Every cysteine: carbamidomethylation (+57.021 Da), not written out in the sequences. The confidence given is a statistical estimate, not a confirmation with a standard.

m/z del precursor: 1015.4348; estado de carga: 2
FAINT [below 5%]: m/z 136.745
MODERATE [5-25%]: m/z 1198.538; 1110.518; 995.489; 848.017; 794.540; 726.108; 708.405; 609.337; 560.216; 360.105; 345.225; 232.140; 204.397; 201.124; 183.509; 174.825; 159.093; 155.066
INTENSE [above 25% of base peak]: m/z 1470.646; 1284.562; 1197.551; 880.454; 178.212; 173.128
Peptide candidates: {"TVDDEWSSDDGDVTYLGR": 0.99}
Mods: none; Monoisotopic mass: 2028.8549 Da; Precursor error: +0.1 ppm; Share of listed intensity explained: 78%; Bonds covered: 11 of 17; Protein match: Probable ATP-dependent RNA helicase spindle-E (LOC113498636, A0A7E5W1P0); Position in protein: 585-602
Fragment annotation:
232.140,y2
345.225,y3
609.337,y5
708.405,y6
880.454,y8
995.489,y9
1110.518,y10
1197.551,y11
1284.562,y12
1470.646,y13
201.124,b2
560.216,b5
173.128,a2
360.105,DDE internal
159.093,Imm-W

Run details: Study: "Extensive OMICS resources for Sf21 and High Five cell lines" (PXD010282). Species listed for the study: Spodoptera frugiperda and Trichoplusia ni. Sample details: strain: High Five; material: cells; extract: tryptic peptides, high pH reversed-phase prefractionated; method: MaxQuant Andromeda peak list, HCD FTMS. Proteolytic enzyme: trypsin. These are deconvoluted peaks, so an ion of higher charge, the precursor included, can appear at its 1+ m/z.